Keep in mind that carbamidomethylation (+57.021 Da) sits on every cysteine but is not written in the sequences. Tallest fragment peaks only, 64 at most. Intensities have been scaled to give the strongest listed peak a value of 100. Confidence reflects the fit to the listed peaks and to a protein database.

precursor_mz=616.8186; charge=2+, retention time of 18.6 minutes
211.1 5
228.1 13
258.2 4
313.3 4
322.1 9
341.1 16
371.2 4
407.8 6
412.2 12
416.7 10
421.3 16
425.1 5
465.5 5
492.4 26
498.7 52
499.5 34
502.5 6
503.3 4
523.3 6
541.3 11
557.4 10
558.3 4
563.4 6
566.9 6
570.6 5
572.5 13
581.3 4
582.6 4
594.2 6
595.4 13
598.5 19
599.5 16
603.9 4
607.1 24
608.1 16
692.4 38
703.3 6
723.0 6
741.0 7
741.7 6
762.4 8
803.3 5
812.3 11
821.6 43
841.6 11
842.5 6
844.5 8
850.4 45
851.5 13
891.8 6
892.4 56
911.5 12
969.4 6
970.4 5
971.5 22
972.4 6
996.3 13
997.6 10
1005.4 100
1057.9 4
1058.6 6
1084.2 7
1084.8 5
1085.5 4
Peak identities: 211.1 is b2-NH3 | 228.1 is b2 | 313.3 is a3 | 322.1 is y2 | 341.1 is b3 | 412.2 is b4 | 421.3 is y3 | 492.4 is y4 | 523.3 is b5-H2O | 541.3 is b5 | 594.2 is b6-H2O | 595.4 is b6-NH3 | 692.4 is y6 | 803.3 is y7-H2O | 812.3 is b8 | 821.6 is y7 | 892.4 is y8 | 911.5 is b9 | 1005.4 is y9 | 1058.6 is b10
Peptide call: VQLAEAEAVM[Oxidation]R
Probability correct: 0.99
Calculated monoisotopic mass: 1231.6231 Da | Precursor mass error: -0.3 ppm | Explained intensity: 47% | Bonds covered: 8 of 10 | Measured neutral mass: 1231.623 Da

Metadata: Species in the dataset: Acetobacterium wieringae and Anaerotignum neopropionicum DSM 3847. The study asks how a synthetic co-culture of the carboxydotrophic acetogen Acetobacterium wieringae strain JM and the propionigenic Anaerotignum neopropionicum converts carbon monoxide into propionate. Co-cultures grown on CO with acetate were sampled for proteomics at the acetogenic phase (day 4) and at later propionigenic phases (days 11 and 15); gel lanes were cut into slices and measured separately. Conditions of this sample: strain: Acetobacterium wieringae strain JM + Anaerotignum neopropionicum DSM 3847; material: cell pellet; treatment: carbon monoxide with 20 mM acetate; medium: basal medium with 1 mM formate, 0.1 g/L yeast extract, 20 mM acetate, CO/N2/CO2 (50:30:20) headspace; time: day 4; extract: SDS lysate, in-gel trypsin digest; fraction: gel slice 1. Proteins were cut into peptides with trypsin. Acquisition details: instrument LTQ Orbitrap, fragmentation CID. Expect fragment mass errors of up to 0.5 m/z.